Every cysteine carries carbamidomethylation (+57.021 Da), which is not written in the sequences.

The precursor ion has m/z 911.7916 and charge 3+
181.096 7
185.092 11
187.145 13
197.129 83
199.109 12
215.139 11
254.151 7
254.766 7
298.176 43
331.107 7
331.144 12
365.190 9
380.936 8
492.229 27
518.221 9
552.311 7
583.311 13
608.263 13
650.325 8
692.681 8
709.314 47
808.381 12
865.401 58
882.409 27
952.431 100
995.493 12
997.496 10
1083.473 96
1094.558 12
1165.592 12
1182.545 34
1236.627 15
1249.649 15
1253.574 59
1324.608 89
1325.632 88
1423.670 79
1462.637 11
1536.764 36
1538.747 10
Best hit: LTTPTFGDLNHLVAAVMSGVTCCLR (0.99)
Mods: only the fixed ones; Elemental formula: C117H193N33O36S3; Error: +3.0 ppm; Explained intensity: 71%; Measured neutral mass: 2732.353 Da
Peak identities:
y8: 952.431
y9: 1083.473
y12: 1324.608
b2-18: 197.129
y13: 1423.670
y11: 1253.574
y7: 865.401
y5: 709.314
b3-18: 298.176
y14: 1536.764
y10: 1182.545
y4: 608.263
a2: 187.145
TP internal: 199.109
y6: 808.381
b2: 215.139
LNH internal: 365.190
PTFGD internal: 518.221
TP-18 internal: 181.096

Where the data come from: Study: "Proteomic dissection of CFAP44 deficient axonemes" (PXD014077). The sample material stems from Leishmania mexicana MHOM/GT/2001/U1103. Protease: trypsin. Peptides were fragmented with HCD and the spectra were recorded on Q Exactive.